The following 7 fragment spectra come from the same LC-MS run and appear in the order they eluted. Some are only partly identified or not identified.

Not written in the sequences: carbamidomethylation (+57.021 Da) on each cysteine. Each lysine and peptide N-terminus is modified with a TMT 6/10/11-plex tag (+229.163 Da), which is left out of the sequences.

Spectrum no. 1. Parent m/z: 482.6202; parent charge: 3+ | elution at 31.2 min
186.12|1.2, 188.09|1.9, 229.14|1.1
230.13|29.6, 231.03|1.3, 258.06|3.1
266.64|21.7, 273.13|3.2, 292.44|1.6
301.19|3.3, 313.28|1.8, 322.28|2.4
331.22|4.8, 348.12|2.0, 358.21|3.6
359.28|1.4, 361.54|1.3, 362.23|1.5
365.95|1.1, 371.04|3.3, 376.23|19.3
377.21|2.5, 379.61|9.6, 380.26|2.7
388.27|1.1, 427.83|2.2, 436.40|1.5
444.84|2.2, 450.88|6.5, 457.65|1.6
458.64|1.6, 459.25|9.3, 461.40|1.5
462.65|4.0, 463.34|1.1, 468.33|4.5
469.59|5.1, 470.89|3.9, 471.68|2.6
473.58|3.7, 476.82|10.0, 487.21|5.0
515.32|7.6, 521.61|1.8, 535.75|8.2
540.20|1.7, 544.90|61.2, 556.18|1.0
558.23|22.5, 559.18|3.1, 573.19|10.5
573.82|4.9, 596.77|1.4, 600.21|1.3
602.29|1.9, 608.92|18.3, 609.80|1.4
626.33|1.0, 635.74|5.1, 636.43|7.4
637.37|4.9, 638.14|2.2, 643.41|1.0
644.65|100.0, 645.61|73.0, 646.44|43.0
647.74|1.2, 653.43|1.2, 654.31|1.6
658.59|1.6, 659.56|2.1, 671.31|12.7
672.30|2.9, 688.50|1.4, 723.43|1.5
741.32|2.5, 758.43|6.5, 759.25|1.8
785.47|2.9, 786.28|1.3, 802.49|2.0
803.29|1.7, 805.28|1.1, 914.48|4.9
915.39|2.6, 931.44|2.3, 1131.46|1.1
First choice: AGEALNERK (probable)
Mods: only the fixed ones
Chemical formula: C56[13C]8H110N16[15N]2O19
Annotation:
376.23 → y1
266.64 → y2^2
331.22 → y3^2
444.84 → y5^2
544.90 → y7^2
573.19 → y8^2
301.19 → b1
487.21 → b3
558.23 → b4
671.31 → b5
785.47 → b6
914.48 → b7
515.32 → y2-NH3
273.13 → a1
459.25 → a3
379.61 → y4-NH3^2 or y4-H2O^2
535.75 → b8^2 or y7-H2O^2
476.82 → prec-H2O^3
377.21 → y1 isotope
559.18 → b4 isotope
672.30 → b5 isotope
786.28 → b6 isotope
915.39 → b7 isotope

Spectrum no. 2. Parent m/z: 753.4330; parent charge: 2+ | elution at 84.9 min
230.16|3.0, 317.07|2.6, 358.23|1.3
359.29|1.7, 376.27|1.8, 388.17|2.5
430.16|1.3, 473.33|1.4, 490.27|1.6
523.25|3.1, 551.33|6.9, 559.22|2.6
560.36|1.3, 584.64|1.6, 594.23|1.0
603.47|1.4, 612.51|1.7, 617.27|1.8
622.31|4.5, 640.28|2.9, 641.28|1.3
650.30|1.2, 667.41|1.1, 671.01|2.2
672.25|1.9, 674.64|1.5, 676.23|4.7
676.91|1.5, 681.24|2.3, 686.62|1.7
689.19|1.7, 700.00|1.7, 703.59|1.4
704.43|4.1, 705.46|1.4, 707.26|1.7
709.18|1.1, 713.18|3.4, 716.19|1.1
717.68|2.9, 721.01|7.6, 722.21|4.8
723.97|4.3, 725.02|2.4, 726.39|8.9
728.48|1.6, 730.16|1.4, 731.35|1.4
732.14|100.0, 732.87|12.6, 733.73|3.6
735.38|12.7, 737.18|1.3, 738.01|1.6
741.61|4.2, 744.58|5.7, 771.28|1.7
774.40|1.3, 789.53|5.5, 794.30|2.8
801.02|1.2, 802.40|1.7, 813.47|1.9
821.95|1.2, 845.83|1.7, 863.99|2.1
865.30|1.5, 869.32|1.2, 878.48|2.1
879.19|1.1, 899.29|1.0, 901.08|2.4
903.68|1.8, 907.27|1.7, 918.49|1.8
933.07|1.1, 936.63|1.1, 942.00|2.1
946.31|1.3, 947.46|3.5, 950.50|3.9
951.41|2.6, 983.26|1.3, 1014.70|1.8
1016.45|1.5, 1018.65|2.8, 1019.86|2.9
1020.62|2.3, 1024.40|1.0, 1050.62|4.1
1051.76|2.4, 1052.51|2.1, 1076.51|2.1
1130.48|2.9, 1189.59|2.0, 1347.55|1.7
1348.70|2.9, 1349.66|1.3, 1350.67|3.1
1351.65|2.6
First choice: SLENETLNK (favoured)
Annotation:
704.43 → y4
947.46 → y6
1076.51 → y7
1189.59 → y8
317.07 → b1
559.22 → b3
1130.48 → b8
744.58 → prec-H2O^2
705.46 → y4 isotope

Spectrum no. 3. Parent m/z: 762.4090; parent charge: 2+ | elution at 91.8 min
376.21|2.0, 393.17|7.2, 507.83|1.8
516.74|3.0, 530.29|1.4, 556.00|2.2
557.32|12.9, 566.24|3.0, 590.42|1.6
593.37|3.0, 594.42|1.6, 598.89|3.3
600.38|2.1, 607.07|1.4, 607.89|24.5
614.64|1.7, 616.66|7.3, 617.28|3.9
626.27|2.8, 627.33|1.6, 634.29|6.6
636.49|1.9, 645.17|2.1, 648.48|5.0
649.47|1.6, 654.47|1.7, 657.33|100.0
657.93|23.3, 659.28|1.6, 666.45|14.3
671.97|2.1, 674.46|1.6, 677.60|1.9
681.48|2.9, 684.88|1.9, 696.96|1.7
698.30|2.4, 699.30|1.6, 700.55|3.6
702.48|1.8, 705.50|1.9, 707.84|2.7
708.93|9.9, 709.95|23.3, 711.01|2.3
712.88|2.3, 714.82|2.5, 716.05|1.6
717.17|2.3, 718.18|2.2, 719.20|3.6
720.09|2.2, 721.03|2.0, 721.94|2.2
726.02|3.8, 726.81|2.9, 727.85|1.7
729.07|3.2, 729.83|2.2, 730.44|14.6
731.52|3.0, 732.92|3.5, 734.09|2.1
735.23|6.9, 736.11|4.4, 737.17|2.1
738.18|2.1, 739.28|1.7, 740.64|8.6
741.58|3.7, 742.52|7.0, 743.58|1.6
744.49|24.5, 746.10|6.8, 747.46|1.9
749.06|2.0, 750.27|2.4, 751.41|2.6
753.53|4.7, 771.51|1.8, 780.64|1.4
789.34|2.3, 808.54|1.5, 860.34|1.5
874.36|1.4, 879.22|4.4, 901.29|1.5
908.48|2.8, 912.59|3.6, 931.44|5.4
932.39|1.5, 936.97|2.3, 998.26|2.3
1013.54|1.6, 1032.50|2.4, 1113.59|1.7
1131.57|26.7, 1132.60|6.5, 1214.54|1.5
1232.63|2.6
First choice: NSTLNTATVTVSS (favoured)
Annotation:
393.17 → y4
593.37 → y6
931.44 → b7
1032.50 → b8
1131.57 → b9
1232.63 → b10
617.28 → a4
594.42 → y6 isotope
932.39 → b7 isotope
1132.60 → b9 isotope

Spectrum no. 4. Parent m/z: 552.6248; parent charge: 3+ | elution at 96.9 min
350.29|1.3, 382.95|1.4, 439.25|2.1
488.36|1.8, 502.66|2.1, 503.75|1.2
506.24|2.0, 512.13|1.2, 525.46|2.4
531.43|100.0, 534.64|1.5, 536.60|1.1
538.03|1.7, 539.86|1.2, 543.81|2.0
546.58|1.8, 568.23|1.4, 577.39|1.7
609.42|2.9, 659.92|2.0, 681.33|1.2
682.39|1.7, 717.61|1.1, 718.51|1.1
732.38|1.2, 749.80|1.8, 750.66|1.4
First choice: ARLEM(+15.99)EIETYR (probable)
Mods: oxidation on M5
Chemical formula: C68[13C]4H119N18[15N]O23S
Annotation:
543.81 → y8^2
609.42 → b8^2
659.92 → b9^2

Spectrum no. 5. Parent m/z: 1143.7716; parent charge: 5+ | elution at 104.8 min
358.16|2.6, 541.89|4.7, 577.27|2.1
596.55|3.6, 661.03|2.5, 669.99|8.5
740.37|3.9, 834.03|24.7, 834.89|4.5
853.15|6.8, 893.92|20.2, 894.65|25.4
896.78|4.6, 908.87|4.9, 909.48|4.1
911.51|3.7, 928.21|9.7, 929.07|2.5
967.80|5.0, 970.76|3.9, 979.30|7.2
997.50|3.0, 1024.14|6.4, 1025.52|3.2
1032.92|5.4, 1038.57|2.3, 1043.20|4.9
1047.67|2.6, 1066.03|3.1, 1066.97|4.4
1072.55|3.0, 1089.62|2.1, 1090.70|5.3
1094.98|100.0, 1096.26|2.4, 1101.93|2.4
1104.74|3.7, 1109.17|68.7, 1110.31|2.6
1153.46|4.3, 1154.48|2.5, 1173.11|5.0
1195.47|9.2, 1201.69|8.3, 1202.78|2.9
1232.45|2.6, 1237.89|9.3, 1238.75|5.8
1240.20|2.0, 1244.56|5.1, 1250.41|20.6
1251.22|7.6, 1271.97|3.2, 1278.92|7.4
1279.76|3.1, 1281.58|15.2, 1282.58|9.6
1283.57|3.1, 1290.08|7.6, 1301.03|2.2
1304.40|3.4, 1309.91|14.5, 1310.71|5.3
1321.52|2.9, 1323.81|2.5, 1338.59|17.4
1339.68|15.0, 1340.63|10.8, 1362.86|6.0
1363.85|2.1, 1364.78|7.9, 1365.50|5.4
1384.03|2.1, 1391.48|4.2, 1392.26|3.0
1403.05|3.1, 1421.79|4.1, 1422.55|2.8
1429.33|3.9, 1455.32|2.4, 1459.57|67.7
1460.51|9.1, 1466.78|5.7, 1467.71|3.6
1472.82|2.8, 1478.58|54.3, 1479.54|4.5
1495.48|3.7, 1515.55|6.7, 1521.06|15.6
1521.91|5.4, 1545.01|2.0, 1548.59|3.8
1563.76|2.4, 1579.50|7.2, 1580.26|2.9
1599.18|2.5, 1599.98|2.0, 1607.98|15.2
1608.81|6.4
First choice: no reliable match

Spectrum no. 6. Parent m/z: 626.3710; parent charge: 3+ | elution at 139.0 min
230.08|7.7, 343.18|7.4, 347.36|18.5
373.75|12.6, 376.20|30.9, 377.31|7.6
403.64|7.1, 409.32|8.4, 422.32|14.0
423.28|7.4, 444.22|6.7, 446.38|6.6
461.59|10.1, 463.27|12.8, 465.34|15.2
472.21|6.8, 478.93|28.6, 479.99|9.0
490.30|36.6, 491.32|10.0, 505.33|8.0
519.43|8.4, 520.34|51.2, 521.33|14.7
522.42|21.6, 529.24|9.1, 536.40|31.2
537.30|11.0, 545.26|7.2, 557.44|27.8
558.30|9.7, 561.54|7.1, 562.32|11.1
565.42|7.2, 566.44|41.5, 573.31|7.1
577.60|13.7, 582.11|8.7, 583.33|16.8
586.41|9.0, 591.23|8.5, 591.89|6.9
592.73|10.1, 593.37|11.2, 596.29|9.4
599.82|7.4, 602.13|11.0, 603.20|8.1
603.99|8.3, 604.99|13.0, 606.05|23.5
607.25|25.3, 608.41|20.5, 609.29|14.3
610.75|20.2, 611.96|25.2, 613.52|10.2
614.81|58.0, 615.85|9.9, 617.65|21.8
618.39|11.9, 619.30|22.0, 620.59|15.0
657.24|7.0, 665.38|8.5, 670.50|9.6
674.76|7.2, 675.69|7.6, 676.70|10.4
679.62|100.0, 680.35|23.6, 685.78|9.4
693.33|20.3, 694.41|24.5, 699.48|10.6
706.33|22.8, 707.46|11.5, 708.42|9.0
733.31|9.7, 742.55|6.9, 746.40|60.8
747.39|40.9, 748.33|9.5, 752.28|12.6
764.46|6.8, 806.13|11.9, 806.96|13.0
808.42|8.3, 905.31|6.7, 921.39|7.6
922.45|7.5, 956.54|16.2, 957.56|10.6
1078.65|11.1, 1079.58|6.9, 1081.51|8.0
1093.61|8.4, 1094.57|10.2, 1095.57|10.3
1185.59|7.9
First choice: not identified

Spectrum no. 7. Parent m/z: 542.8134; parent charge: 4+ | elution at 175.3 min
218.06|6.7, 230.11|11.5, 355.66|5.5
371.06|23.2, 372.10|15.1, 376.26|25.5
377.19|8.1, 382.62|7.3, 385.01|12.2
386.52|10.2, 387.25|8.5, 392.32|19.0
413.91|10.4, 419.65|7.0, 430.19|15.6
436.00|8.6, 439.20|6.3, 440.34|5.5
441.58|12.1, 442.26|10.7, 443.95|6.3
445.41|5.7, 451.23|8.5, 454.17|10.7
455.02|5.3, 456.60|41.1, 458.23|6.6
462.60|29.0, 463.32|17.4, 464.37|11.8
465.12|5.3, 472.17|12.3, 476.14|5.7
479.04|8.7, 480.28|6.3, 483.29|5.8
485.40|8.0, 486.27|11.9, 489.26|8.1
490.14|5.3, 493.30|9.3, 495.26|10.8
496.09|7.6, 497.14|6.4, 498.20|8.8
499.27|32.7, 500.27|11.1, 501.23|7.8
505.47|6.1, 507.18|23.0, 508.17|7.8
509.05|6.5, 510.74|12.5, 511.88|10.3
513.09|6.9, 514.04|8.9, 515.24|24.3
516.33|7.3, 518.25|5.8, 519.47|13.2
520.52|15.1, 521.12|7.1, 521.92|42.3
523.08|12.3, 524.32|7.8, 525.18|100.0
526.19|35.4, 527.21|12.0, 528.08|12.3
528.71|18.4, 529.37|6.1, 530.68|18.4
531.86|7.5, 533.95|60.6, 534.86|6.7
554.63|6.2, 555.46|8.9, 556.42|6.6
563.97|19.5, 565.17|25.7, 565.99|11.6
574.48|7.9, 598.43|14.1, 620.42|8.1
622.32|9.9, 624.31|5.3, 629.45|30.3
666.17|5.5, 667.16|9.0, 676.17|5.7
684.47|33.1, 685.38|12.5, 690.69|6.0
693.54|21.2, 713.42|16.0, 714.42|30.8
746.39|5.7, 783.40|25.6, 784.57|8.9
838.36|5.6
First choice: no reliable match

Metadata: Organism(s): Mus musculus. Whole eyes minus lens; reduction, alkylation, ethanol-chloroform precipitation, trypsin digestion, TMT11 labelling, pooled, high-pH reversed-phase fractionation into 12 fractions, SPS-MS3 on Orbitrap Fusion Lumos. The peptides result from digestion with trypsin. Tandem mass spectra were obtained on Orbitrap Fusion Lumos by means of CID fragmentation. Fragment m/z values are accurate only to about 0.5.